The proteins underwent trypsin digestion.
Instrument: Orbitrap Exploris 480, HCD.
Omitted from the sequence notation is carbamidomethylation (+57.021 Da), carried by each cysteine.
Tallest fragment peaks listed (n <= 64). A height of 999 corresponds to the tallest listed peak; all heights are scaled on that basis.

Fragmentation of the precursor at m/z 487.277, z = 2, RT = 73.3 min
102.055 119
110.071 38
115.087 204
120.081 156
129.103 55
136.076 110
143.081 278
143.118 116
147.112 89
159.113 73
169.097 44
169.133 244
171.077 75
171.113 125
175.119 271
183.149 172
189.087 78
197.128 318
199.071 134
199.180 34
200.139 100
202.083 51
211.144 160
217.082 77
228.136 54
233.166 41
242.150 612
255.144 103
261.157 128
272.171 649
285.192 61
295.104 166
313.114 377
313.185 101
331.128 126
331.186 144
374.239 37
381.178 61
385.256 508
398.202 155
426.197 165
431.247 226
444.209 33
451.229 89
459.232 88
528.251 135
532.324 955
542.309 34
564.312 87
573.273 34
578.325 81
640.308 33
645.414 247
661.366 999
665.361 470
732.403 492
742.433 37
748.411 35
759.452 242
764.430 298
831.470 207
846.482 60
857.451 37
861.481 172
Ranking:
#1 AAVAPLFER (high)
Mods: none
Elemental formula: C45H72N12O12
Calculated monoisotopic mass: 972.5393 Da
Precursor neutral mass: 972.539 Da
Ion assignments: y5+ (661.366); b3+ (242.150); y6+ (732.403); b2+ (143.081); y1+ (175.119); y7+ (831.470); a2+ (115.087); immonium F (120.081); y5++ (331.186); immonium E (102.055); b4+ (313.185); y3+ (451.229); y4+ (564.312); a4+ (285.192)
Likely co-fragmented peptide: LPVSFGAGVK (2+), giving y1+ (147.112); b2+ (211.144); y4+ (374.239); y6+ (578.325); y7+ (665.361); y8+ (764.430); y9+ (861.481)